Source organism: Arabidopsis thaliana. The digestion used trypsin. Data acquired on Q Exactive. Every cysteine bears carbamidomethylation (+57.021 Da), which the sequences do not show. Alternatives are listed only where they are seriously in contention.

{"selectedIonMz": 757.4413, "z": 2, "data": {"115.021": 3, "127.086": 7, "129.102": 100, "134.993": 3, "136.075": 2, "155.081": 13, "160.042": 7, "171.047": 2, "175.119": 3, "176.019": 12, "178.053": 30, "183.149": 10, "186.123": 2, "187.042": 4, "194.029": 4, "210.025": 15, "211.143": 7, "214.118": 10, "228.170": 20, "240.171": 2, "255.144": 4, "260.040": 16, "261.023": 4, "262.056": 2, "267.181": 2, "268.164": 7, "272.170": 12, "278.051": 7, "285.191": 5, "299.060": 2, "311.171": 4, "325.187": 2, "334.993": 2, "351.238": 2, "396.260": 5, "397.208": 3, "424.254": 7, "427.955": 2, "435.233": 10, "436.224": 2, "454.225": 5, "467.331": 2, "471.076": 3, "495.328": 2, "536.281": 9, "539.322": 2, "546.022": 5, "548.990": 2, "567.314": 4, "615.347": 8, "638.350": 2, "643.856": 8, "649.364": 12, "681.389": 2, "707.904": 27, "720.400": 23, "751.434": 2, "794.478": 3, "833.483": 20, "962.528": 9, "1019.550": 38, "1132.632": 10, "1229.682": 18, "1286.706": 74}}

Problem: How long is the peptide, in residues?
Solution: The peptide has 14 residues.

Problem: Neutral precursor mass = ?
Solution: With 1.00728 as the proton mass, (m/z − 1.00728) × 2 = 1512.868 Da.

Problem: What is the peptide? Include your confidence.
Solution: VKGPLGELALTYPR (prob. 0.99)

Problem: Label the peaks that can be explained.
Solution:
175.12,y1
272.17,y2
435.23,y3
536.28,y4
649.36,y5
720.40,y6
833.48,y7
962.53,y8
1019.55,y9
1132.63,y10
1229.68,y11
615.35,y11++
1286.71,y12
643.86,y12++
707.90,y13++
228.17,b2
285.19,b3
495.33,b5
681.39,b7
794.48,b8
255.14,y2-NH3
211.14,b2-NH3
267.18,b3-H2O
268.16,b3-NH3
424.25,b9-H2O++
467.33,a5
127.09,int(GP-CO)
155.08,int(GP)
186.12,int(KG)
325.19,int(GPLG)
396.26,int(KGPL)
397.21,int(PLGE)
136.08,Y immonium

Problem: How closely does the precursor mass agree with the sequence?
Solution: Calculated m/z 757.4405 implies an error of +1.1 ppm.

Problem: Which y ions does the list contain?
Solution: y1, y2, y3, y4, y5, y6, y7, y8, y9, y10, y11, y12 and y13.